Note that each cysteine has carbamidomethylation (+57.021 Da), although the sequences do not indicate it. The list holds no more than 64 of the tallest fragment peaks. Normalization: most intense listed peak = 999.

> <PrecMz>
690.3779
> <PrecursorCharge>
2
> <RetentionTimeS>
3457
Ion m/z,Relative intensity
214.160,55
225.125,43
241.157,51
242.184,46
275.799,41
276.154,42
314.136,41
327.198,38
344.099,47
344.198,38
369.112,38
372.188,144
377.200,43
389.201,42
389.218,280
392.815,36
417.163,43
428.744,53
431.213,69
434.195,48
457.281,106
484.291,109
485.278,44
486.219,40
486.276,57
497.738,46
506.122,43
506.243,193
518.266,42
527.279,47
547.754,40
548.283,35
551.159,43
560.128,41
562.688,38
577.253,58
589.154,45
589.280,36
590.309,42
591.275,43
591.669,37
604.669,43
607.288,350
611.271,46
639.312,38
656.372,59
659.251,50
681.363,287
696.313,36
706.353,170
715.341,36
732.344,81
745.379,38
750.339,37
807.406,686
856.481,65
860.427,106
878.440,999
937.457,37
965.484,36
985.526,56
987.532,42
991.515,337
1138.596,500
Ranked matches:
1. QLFIATVTETEK (0.90)
Molecular formula: C62H102N14O21
Calculated mass: 1378.7344 Da
Backbone bonds with an ion: 9 of 11
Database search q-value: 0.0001
Protein match: Zn regulated GTPase metalloprotein activator 1 (ZNG1A, A0AAA9T844)
Protein's organism: Bos taurus
Measured neutral mass: 1378.741 Da
Order not shown by the fragments: Q1-L2, E11-K12
Ion assignments: 878.440 is y8; 807.406 is y7; 1138.596 is y10; 607.288 is y5; 991.515 is y9; 681.363 is prec-H2O^2; 389.218 is b3; 506.243 is y4; 706.353 is y6; 372.188 is b3-NH3; 484.291 is b4-H2O; 860.427 is y8-H2O; 431.213 is y8-NH3^2; 856.481 is b8-H2O; 656.372 is b6-H2O; 985.526 is b9-H2O; 485.278 is b4-NH3; 377.200 is y3; 225.125 is b2-NH3; 276.154 is y2; 589.280 is y5-H2O

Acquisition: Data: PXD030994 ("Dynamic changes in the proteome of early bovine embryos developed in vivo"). Taxonomy: Bos taurus. The sample: strain: Holstein (donor dams); material: pooled embryos; setting: developed in vivo; time: 8-12 cell stage. Enzyme: trypsin. The instrument in this experiment was timsTOF Pro.